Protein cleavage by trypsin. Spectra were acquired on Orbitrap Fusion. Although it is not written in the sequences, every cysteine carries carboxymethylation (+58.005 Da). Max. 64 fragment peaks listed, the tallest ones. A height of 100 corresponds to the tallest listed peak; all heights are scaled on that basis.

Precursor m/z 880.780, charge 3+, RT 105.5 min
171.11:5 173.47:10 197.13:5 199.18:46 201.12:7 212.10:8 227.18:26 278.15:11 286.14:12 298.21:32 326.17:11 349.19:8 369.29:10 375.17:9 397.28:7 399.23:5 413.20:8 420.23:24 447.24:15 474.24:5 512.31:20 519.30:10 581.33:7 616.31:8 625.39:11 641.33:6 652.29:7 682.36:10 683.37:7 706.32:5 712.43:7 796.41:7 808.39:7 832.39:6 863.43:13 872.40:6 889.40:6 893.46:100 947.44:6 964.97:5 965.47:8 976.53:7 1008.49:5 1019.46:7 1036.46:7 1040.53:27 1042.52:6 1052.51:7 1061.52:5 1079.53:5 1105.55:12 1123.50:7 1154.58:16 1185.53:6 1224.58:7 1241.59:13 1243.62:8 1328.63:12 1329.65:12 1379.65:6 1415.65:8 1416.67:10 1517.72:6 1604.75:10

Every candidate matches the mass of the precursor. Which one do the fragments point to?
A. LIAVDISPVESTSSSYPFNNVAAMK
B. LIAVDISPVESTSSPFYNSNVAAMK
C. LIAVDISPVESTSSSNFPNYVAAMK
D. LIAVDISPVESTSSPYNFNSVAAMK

Pick C, LIAVDISPVESTSSSNFPNYVAAMK. b and y ion matches: 16 for A, 15 for B, 21 for C and 15 for D.

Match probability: 0.99
Ion assignments:
int(AV) 171.11
int(PV) 197.13
a2 199.18
int(IS) 201.12
int(PN) 212.10
b2 227.18
y2 278.15
int(AVD) 286.14
b3 298.21
int(PVE) 326.17
y3 349.19
a4 369.29
int(PNY) 375.17
b4 397.28
int(IAVD) 399.23
y4 420.23
y8^2+ 447.24
int(PNYV) 474.24
b5 512.31
y5 519.30
int(PNYVAA) 616.31
b6 625.39
y6 682.36
b7 712.43
y7 796.41
y8 893.46
y18^2+ 964.97
y18^2+ M+1 965.47
y19^2+ 1008.49
y9 1040.53
y10 1154.58
y11-17 1224.58
y11 1241.59
y12 1328.63
y13 1415.65
y13 M+1 1416.67